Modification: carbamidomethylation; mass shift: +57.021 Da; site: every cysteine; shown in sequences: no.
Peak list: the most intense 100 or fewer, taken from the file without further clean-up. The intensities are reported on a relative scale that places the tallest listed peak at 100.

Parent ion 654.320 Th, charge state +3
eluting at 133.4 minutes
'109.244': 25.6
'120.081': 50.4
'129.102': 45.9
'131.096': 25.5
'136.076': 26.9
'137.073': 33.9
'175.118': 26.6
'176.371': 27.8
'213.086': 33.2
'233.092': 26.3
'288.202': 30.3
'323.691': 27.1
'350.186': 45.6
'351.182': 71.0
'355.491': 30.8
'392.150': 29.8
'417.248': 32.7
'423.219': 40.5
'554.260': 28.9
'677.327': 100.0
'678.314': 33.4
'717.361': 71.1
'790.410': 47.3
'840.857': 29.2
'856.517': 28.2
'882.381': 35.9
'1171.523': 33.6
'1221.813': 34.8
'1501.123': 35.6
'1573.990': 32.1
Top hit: KTMEINPDNQIMEELR
Assignment confidence: 90%
Runners-up: nothing close
Modified residues: none
Molecular formula: C81H137N23O29S2
Calculated monoisotopic mass: 1959.9394 Da
Intensity explained: 30%
Cleavages seen: 6 of 15
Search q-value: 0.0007
Residues the ladder does not order: K1-N6, P7-Q10, M12-E13
Ion assignments: y1 175.118, y2 288.202, y3 417.248, y5 677.327, b6 717.361, y6 790.410, b10 1171.523

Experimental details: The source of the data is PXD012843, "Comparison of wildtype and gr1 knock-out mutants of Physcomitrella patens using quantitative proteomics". Species: Physcomitrium patens. The protease here was trypsin. MS2 spectra: HCD, acquired on Q Exactive.